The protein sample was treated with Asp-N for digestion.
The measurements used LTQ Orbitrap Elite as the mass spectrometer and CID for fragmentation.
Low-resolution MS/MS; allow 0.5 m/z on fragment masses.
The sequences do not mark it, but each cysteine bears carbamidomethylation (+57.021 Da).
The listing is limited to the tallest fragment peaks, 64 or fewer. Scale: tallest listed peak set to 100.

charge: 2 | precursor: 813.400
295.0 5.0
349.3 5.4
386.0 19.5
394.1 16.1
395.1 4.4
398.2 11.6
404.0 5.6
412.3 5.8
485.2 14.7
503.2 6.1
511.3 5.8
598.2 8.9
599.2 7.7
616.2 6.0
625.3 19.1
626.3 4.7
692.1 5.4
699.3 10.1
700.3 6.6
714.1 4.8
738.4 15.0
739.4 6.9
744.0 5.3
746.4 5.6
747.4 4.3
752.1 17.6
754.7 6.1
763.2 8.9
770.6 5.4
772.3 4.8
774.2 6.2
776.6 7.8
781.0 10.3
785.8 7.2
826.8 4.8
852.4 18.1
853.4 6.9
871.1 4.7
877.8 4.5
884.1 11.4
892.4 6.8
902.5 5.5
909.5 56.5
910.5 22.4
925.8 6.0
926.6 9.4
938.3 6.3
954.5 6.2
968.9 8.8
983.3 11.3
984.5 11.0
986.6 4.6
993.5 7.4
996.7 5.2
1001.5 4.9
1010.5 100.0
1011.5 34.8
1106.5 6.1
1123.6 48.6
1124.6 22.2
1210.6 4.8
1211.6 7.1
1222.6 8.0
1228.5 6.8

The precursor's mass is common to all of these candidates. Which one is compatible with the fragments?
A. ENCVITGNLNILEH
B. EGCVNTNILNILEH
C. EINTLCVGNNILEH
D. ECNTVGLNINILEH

ENCVITGNLNILEH (A).

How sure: 99%
Peak identities:
386.0	b3-H2O
398.2	y3
404.0	b3
485.2	b4-H2O
503.2	b4
511.3	y4
598.2	b5-H2O
616.2	b5
625.3	y5
626.3	y5+i
699.3	b6-H2O
738.4	y6
739.4	y6+i
774.2	b7
852.4	y7
853.4	y7+i
892.4	y8-NH3
909.5	y8
910.5	y8+i
983.3	b9-H2O
993.5	y9-NH3
1001.5	b9
1010.5	y9
1011.5	y9+i
1106.5	y10-NH3
1123.6	y10
1124.6	y10+i
1210.6	b11-H2O
1211.6	b11-NH3
1222.6	y11
1228.5	b11